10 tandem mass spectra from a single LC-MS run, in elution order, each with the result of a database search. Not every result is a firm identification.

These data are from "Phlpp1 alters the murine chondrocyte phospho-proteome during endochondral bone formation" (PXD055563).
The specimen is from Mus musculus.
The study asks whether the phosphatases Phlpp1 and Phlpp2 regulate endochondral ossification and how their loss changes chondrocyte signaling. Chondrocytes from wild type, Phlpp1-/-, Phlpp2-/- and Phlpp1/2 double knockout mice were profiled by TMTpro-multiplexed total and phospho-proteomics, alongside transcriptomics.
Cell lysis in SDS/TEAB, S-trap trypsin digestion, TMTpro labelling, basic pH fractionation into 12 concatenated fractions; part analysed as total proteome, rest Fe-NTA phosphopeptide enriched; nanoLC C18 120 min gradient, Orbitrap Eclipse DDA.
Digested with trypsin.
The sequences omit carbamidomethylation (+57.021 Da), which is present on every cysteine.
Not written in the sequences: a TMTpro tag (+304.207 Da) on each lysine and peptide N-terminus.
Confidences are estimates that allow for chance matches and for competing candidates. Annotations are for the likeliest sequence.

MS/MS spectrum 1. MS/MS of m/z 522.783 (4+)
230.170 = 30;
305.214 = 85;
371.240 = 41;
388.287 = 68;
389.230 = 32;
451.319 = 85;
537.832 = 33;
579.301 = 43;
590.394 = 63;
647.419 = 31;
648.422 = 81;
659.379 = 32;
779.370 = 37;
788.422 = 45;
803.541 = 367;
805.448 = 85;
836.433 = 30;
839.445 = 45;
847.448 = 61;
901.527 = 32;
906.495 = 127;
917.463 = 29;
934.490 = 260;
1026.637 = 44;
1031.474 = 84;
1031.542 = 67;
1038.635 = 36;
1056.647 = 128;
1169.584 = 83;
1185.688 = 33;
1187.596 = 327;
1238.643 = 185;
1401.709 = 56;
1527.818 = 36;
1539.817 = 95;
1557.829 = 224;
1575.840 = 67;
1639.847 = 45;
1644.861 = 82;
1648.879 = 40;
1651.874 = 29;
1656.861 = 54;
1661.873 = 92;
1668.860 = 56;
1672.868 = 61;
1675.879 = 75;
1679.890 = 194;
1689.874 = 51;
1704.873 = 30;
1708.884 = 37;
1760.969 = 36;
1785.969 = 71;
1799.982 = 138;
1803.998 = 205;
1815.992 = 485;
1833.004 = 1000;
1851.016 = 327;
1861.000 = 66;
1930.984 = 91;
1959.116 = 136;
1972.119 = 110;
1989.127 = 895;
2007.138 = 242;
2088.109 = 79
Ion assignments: 305.214 whole tag, 451.319 y1, 590.394 y2-NH3, 659.379 b3-NH3, 788.422 b4-NH3, 803.541 y4, 805.448 b4, 906.495 a5, 917.463 b5-NH3, 934.490 b5, 1031.542 b6, 1056.647 y7-H3PO4, 1185.688 y8-H3PO4, 1187.596 b8-H3PO4, 1539.817 b11-H3PO4, 2088.109 parent
Assignment: RNTEEPSS(ph)PVRK, 0.80; alternatively RNTEEPS(ph)SPVRK, 0.10
From protein: Zinc finger CCCH domain-containing protein 13 (Zc3h13, E9Q784)

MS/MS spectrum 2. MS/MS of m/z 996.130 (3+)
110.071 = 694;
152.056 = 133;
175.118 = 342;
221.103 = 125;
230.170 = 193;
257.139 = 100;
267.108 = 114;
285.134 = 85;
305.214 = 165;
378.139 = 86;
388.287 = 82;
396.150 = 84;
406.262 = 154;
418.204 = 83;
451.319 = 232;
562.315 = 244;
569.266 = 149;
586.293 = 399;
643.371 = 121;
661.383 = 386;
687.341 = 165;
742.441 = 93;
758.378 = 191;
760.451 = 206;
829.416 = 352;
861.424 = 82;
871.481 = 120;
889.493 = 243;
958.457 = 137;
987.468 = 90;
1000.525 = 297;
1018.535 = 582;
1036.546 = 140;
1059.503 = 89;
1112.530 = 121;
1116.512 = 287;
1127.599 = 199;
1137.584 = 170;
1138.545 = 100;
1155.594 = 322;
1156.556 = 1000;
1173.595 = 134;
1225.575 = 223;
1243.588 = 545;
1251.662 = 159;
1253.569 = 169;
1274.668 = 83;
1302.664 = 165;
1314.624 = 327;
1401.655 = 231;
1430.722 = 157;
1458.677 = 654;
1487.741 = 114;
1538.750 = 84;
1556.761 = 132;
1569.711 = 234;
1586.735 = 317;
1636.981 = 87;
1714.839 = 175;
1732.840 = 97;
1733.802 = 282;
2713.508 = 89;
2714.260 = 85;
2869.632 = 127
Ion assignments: 110.071 Imm-H, 175.118 y1, 267.108 internal EH, 285.134 y6-NH3^2+, 305.214 whole tag, 378.139 internal EEH-H2O, 396.150 internal EEH, 406.262 b1, 418.204 y4, 562.315 b3-H3PO4, 569.266 y6-NH3, 586.293 y6, 661.383 b4-H3PO4, 687.341 y7, 758.378 y8, 760.451 b5-H3PO4, 829.416 y9, 889.493 b6-H3PO4, 958.457 y10, 987.468 b6, 1018.535 b7-H3PO4, 1059.503 y11, 1116.512 b7, 1138.545 y12-H2O, 1155.594 b8-H3PO4, 1156.556 y12, 1225.575 y13-H2O, 1243.588 y13, 1253.569 b8, 1302.664 b9-H3PO4, 1314.624 y14, 1401.655 y15, 1430.722 b10-H3PO4, 1458.677 y16, 1487.741 b11-H3PO4, 1569.711 y17-NH3, 1586.735 y17, 1732.840 b14-H3PO4, 1733.802 y18, 2714.260 b25-H3PO4
Assignment: TSS(ph)VVEEHFQGSASPTEAATPAAGDR, 0.65; alternatively TS(ph)SVVEEHFQGSASPTEAATPAAGDR, 0.30
From protein: Zinc finger ZZ-type and EF-hand domain-containing protein 1 (Zzef1, Q5SSH7)

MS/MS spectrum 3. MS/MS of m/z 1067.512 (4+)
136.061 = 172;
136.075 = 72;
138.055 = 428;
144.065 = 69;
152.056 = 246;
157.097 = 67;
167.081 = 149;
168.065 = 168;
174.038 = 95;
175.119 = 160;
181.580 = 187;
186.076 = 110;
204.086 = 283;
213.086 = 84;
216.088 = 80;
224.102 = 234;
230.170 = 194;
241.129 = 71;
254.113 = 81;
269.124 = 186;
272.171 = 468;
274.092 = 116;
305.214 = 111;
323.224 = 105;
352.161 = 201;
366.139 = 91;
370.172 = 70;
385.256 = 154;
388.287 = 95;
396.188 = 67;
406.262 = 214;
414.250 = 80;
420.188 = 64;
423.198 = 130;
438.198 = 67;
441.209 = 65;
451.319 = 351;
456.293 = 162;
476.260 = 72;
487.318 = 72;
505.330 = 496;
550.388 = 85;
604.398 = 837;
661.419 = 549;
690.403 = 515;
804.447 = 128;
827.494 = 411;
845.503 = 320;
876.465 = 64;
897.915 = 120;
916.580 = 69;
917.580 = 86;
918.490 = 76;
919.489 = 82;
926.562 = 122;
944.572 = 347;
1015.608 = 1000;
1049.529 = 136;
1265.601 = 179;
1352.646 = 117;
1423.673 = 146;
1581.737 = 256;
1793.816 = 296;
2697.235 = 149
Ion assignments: 157.097 internal VG, 175.119 y1, 213.086 internal PD, 269.124 internal PGN, 272.171 y2, 305.214 whole tag, 370.172 internal PGNT, 385.256 y3, 406.262 b1, 441.209 internal PGNTA, 456.293 y4, 487.318 b2-H2O, 505.330 b2, 604.398 b3, 661.419 b4, 690.403 y6, 804.447 y7, 827.494 b6-H2O, 845.503 b6, 916.580 a7, 918.490 y8, 919.489 y8 M+1, 926.562 b7-H2O, 944.572 b7, 1015.608 b8, 1049.529 y9, 1265.601 y11, 1352.646 y12, 1423.673 y13, 1581.737 y15, 1793.816 y17
Assignment: TVVGPSVAPGNTAPS(ph)PSSPTSPTPDGTASSEMNNPHAIPR, 0.25; alternatively TVVGPSVAPGNTAPSPSS(ph)PTSPTPDGTASSEMNNPHAIPR, 0.25; alternatively TVVGPSVAPGNTAPSPSSPTS(ph)PTPDGTASSEMNNPHAIPR, 0.20; alternatively TVVGPSVAPGNTAPSPSSPTSPT(ph)PDGTASSEMNNPHAIPR, 0.10
From protein: Protein numb homolog (Numb, Q9QZS3)

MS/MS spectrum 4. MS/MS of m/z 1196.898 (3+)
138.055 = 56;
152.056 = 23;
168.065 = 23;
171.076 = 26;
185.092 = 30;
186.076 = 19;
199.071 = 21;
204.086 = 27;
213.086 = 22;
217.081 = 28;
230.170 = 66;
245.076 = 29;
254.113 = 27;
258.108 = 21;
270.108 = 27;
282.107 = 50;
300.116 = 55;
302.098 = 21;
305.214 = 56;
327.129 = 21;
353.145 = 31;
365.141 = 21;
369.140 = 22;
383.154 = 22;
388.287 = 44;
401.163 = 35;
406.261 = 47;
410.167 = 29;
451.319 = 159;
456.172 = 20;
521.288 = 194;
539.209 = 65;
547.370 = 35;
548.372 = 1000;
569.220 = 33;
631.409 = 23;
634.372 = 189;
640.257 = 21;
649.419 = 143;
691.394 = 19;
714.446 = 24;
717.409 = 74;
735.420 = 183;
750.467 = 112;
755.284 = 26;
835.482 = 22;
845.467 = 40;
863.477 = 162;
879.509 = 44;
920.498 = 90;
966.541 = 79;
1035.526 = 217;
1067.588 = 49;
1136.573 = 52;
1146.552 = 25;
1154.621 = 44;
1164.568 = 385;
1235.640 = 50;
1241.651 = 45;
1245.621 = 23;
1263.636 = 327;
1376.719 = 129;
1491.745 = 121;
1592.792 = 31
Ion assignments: 199.071 internal DT-H2O, 217.081 internal DT, 245.076 internal DE, 258.108 internal EAG, 302.098 internal GDE, 305.214 whole tag, 401.163 internal GDEV, 406.261 b1, 451.319 y1, 521.288 b2, 548.372 y2, 631.409 y3-H2O, 634.372 b3, 649.419 y3, 717.409 b4-H2O, 735.420 b4, 750.467 y4, 835.482 a5, 845.467 b5-H2O, 863.477 b5, 879.509 y5, 920.498 b6, 966.541 y6, 1035.526 b7, 1067.588 y7, 1136.573 a8, 1146.552 b8-H2O, 1154.621 y8, 1164.568 b8, 1235.640 a9, 1241.651 y9, 1245.621 b9-H2O, 1263.636 b9, 1376.719 b10, 1491.745 b11, 1592.792 b12
Assignment: TDLTQGDEVIDTTS(ph)EAGETSSTSETTPK, 0.50; alternatively TDLTQGDEVIDTT(ph)SEAGETSSTSETTPK, 0.25; alternatively TDLTQGDEVIDTTSEAGET(ph)SSTSETTPK, 0.20
From protein: E3 SUMO-protein ligase RanBP2 (Ranbp2, Q9ERU9)

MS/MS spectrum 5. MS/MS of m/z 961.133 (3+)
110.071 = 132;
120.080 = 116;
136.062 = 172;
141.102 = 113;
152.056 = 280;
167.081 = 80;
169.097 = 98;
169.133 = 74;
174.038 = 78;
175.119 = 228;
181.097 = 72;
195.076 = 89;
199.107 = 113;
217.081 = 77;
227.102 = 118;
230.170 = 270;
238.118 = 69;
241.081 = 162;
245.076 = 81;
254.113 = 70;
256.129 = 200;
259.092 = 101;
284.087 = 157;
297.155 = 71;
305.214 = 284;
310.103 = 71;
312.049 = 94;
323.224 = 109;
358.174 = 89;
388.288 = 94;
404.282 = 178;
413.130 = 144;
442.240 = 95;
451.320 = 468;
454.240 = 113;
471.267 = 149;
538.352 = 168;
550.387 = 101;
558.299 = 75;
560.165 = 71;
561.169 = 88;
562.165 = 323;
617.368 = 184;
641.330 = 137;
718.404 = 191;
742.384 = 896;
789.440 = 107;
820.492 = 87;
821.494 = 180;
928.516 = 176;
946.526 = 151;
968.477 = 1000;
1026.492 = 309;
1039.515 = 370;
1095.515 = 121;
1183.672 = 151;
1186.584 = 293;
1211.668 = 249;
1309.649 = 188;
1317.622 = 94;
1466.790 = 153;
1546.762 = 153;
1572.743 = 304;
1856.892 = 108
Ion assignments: 120.080 Imm-F, 141.102 internal PA-CO, 169.097 internal PA, 175.119 y1, 199.107 internal PE-CO, 227.102 internal PE, 238.118 internal PAS-H2O, 256.129 internal PAS, 297.155 internal PGAA, 305.214 whole tag, 358.174 b3^2+, 454.240 y5-NH3, 471.267 y5, 558.299 y6, 617.368 b3-H3PO4, 742.384 y8, 928.516 b6-H3PO4, 968.477 y10, 1026.492 b6, 1039.515 y11, 1095.515 b7-H2O, 1186.584 y12, 1211.668 b9-H3PO4, 1309.649 b9, 1317.622 y13, 1466.790 b12-H3PO4, 1546.762 b12-H2O, 1572.743 y16
Assignment: SRS(ph)PVDSPVPASMFAPEPSSPGAAR, 0.80; alternatively S(ph)RSPVDSPVPASMFAPEPSSPGAAR, 0.05
From protein: GTP-binding protein 1 (Gtpbp1, O08582)

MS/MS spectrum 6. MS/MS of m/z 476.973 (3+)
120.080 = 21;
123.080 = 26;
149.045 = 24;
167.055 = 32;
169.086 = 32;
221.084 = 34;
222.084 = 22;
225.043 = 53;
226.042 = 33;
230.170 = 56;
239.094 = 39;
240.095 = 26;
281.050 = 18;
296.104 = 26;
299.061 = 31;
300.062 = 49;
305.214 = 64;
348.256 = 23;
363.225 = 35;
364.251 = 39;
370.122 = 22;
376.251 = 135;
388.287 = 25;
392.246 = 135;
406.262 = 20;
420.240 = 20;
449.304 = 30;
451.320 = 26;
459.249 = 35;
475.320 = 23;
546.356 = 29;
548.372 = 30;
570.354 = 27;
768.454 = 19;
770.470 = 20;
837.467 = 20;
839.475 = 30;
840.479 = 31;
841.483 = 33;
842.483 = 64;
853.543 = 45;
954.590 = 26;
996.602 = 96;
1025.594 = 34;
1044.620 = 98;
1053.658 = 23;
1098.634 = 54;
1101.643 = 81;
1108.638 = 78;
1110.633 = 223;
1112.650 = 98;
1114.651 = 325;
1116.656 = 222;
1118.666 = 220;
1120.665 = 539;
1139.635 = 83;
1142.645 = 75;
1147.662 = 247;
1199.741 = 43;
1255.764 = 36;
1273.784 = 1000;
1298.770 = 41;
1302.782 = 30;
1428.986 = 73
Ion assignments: 305.214 whole tag, 348.256 a1, 376.251 b1, 451.320 y1, 475.320 b2, 954.590 y5, 1053.658 y6
Assignment: AVLNYLK, 0.80

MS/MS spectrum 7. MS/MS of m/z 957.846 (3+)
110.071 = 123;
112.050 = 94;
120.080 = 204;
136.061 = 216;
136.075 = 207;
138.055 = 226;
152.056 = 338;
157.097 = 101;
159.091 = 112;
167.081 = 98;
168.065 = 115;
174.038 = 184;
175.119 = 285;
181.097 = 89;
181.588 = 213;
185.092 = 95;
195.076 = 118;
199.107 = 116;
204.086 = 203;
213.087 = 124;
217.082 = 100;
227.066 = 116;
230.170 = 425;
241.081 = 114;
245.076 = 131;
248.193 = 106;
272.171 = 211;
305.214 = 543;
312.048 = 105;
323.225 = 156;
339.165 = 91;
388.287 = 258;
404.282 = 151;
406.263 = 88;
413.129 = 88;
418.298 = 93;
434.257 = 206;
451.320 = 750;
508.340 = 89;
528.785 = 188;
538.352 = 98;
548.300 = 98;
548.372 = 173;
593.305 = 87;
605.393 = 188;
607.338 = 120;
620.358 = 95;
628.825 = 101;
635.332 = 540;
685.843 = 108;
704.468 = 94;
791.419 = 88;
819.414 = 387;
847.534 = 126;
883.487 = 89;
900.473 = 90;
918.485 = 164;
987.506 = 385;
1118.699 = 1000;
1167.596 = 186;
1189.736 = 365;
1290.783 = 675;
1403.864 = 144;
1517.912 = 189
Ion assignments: 120.080 Imm-F, 157.097 internal SP-CO, 167.081 internal SP-H2O, 175.119 y1, 181.097 internal PT-H2O, 185.092 internal SP, 199.107 internal PT, 272.171 y2, 305.214 whole tag, 406.263 a1, 434.257 b1, 548.300 b2, 607.338 a3, 635.332 b3, 704.468 y3, 791.419 a5, 819.414 b5, 847.534 internal PFGLK, 900.473 b6-H2O, 918.485 b6, 987.506 b7-H3PO4, 1118.699 y7, 1189.736 y8, 1290.783 y9, 1403.864 y10, 1517.912 y11
Assignment: ENSPSVS(ph)PTANITAPFGLKPR, 0.95
Modifications: phosphorylation on S7; Chemical formula: C112[13C]14H206N29[15N]4O40P; Bond coverage: 13 of 20; From protein: Leucine-rich repeat and calponin homology domain-containing protein 1 (Lrch1, P62046)

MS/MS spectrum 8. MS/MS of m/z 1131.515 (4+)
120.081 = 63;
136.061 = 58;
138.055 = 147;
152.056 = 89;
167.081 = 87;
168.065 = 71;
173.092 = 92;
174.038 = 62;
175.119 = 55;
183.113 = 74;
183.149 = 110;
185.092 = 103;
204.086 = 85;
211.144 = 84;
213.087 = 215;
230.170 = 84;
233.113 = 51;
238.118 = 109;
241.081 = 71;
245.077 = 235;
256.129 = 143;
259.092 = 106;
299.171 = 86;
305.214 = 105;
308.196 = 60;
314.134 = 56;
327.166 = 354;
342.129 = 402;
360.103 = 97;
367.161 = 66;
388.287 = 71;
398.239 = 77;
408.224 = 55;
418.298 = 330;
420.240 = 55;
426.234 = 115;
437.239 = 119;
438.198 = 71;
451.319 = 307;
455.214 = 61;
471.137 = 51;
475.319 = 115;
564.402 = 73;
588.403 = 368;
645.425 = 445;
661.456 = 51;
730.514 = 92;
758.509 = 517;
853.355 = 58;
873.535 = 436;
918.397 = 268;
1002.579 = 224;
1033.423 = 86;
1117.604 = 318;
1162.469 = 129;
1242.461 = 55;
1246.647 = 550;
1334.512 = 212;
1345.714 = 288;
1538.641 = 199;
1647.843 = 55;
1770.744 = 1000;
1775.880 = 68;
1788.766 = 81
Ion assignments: 167.081 internal PS-H2O, 173.092 internal TA, 183.149 internal IP-CO, 185.092 internal PS, 211.144 internal IP, 213.087 internal PD, 233.113 y2, 238.118 internal PSA-H2O, 241.081 internal EE-H2O, 245.077 internal DE, 256.129 internal PSA, 259.092 internal EE, 305.214 whole tag, 308.196 internal IPP, 314.134 internal EPS, 327.166 internal PSAA, 342.129 internal PDE, 360.103 internal DED, 418.298 b1, 426.234 internal PSAAV, 437.239 internal EIPP, 455.214 internal PDEI, 475.319 b2, 588.403 b3, 645.425 b4, 730.514 a5, 758.509 b5, 873.535 b6, 918.397 y8-H3PO4, 1002.579 b7, 1033.423 y9-H3PO4, 1117.604 b8, 1162.469 y10-H3PO4, 1246.647 b9, 1334.512 y12-H3PO4, 1345.714 b10, 1770.744 y16-H3PO4, 1775.880 b14
Assignment: LGLGIDEDEVTAEEPSAAVPDEIPPLEGDEDAS(ph)RMEEVD, 0.90
Modifications: phosphorylation on S33; Chemical formula: C181[13C]7H298N43[15N]2O79PS; Bond coverage: 12 of 38; From protein: Heat shock protein HSP 90-beta (Hsp90ab1, P11499)

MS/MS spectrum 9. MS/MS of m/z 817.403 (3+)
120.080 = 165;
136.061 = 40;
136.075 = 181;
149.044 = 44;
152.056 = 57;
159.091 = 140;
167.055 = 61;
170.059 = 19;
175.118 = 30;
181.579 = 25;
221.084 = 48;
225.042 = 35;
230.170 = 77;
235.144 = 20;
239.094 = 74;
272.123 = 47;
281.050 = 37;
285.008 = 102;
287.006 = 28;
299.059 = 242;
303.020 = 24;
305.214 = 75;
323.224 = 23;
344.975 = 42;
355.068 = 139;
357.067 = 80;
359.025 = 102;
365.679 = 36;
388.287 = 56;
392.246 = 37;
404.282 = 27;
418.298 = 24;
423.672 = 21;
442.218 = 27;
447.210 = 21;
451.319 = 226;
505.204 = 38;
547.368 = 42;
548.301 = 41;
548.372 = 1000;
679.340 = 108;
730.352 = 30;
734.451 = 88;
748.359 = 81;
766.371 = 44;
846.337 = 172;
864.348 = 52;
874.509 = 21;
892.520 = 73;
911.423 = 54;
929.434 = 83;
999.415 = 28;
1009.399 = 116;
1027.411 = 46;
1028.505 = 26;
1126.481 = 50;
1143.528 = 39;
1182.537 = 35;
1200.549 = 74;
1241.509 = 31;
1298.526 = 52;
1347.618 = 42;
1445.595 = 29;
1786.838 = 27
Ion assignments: 120.080 Imm-F, 136.075 Imm-Y, 159.091 Imm-W, 272.123 internal VDG, 305.214 whole tag, 392.246 b1, 451.319 y1, 548.301 b3-H3PO4, 548.372 y2, 679.340 b4-H3PO4, 734.451 y3, 766.371 b5-H3PO4, 846.337 b5-H2O, 864.348 b5, 874.509 y5-H2O, 892.520 y5, 929.434 b6-H3PO4, 999.415 a6, 1009.399 b6-H2O, 1027.411 b6, 1028.505 b7-H3PO4, 1126.481 b7, 1143.528 b8-H3PO4, 1200.549 b9-H3PO4, 1241.509 b8, 1298.526 b9, 1347.618 b10-H3PO4, 1445.595 b10
Assignment: SSS(ph)MSYVDGFIGTWPK, 0.60; alternatively SS(ph)SMSYVDGFIGTWPK, 0.40
From protein: Calmodulin-regulated spectrin-associated protein 2 (Camsap2, Q8C1B1)

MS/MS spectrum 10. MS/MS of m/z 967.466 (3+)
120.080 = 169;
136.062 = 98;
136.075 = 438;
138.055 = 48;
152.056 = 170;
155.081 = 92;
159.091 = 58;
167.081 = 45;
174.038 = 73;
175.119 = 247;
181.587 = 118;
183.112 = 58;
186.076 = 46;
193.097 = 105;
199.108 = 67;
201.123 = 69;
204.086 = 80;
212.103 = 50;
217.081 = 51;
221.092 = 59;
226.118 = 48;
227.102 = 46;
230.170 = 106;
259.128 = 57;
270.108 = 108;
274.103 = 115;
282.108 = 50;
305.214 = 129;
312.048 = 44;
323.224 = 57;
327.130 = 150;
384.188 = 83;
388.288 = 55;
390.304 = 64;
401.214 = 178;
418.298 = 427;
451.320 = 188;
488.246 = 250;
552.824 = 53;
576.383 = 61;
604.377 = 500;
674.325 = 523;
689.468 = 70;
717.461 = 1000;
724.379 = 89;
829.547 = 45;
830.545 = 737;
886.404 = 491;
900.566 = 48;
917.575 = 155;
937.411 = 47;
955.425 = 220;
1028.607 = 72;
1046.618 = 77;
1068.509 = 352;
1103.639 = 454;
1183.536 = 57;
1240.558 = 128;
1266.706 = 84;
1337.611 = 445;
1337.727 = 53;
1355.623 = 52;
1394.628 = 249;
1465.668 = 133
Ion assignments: 136.075 Imm-Y, 155.081 internal GP, 159.091 Imm-W, 175.119 y1, 183.112 internal IS-H2O, 193.097 internal GY-CO, 199.108 internal PE-CO, 201.123 internal IS, 212.103 internal GPG, 217.081 internal SE, 221.092 internal GY, 226.118 internal AGP, 227.102 internal PE, 270.108 internal PGD, 274.103 internal SEG, 305.214 whole tag, 327.130 internal GPGD, 384.188 y3-NH3, 390.304 a1, 401.214 y3, 418.298 b1, 488.246 y4, 576.383 a2, 604.377 b2, 674.325 y5, 689.468 a3, 717.461 b3, 830.545 b4, 886.404 y7, 917.575 b5, 955.425 y8-H3PO4, 1028.607 b6-H2O, 1046.618 b6, 1068.509 y9-H3PO4, 1103.639 b7, 1183.536 y10-H3PO4, 1240.558 y11-H3PO4, 1266.706 b8, 1337.611 y12-H3PO4, 1394.628 y13-H3PO4, 1465.668 y14-H3PO4
Assignment: LWLISEGYAAGPGDIS(ph)PDWSPER, 0.99
Modifications: phosphorylation on S16; Chemical formula: C123[13C]7H192N29[15N]2O42P; Bond coverage: 13 of 22; From protein: Armadillo repeat-containing protein 5 (Armc5, Q5EBP3)